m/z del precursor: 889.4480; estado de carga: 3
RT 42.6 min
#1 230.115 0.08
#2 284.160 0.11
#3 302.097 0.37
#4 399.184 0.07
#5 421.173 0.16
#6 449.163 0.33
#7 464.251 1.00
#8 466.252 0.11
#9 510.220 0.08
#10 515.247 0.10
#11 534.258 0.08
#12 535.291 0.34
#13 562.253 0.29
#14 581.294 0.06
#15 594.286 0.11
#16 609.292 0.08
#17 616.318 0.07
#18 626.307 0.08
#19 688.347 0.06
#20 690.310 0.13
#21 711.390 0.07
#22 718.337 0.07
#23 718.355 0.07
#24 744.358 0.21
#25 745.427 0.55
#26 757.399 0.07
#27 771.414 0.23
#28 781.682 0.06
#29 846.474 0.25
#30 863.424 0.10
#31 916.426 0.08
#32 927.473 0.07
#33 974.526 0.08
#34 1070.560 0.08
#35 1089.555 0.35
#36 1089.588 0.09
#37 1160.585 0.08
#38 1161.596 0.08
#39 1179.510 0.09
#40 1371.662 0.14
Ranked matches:
  DADFIQSDITVTTVADQTPIAPGYK (90%)
Modifications: none
Theoretical neutral mass: 2665.3123 Da
Precursor mass error: +3.7 ppm
Bonds covered: 11 of 24
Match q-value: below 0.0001
Protein match: Aminopeptidase N (CCNA_03680, A0A0H3CCT8)
Residues: 783-807
Species: Caulobacter vibrioides
Neutral mass: 2665.322 Da
Order not shown by the fragments: D1-D3, S7-V14, P19-I20, P22-K25
Ions assigned: int(QT) (230.115), b3 (302.097), a4 (421.173), b4 (449.163), y4 (464.251), a5 (534.258), y5 (535.291), b5 (562.253), b6 (690.310), y7 (745.427), y8 (846.474), y9 (974.526), y10 (1089.555), y11 (1160.585), y11 isotope (1161.596)

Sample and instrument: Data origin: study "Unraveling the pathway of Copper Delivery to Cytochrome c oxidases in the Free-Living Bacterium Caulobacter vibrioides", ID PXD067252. Sample: Caulobacter vibrioides NA1000. Conditions of this sample: strain: NA1000; material: whole cells. Proteolysis: trypsin. Instrument | timsTOF Pro.